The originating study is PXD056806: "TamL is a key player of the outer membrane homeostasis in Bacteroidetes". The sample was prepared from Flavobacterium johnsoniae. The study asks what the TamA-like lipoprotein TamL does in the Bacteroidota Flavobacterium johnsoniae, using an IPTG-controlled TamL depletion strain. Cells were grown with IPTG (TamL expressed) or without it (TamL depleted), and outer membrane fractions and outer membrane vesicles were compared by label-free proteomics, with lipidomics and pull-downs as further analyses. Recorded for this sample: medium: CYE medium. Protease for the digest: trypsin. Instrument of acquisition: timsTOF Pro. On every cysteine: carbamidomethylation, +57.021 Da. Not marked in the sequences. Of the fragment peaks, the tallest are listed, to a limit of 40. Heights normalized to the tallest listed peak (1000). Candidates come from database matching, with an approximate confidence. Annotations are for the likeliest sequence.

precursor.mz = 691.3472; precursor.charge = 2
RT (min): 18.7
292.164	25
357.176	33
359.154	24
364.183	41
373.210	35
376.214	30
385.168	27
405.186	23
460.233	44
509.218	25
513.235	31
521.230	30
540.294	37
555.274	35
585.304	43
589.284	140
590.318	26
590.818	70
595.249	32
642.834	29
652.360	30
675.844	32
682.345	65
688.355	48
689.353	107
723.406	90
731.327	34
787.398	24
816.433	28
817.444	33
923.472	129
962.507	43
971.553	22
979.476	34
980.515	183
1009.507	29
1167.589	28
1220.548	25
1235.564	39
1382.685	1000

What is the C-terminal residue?
Lysine (K).

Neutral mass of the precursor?
A neutral mass of 1380.680 Da follows from (m/z − 1.00728) × 2.

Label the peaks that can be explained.
y3 (373.210), b4-H2O (385.168), y4 (460.233), y5 (589.284), y10^2 (590.318), precursor-H2O^2 (682.345), y6 (688.355), y7 (816.433), b11 (1235.564)

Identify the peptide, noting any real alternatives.
SDTVYKVESPEK
Confidence in the match: high
Lower-ranked matches: none close

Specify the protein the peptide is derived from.
Cobalt-zinc-cadmium resistance protein CzcA (SAMN05444388_1253, A0A1M6Y2J2), residues 1247 to 1258.

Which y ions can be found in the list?
y3, y4, y5, y6, y7 and y10.

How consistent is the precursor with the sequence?
Calculation gives m/z 691.3459, hence an error of +1.9 ppm.

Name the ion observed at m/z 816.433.
Assignment for m/z 816.433: y7, i.e. the last 7 residues (KVESPEK), charge 1+.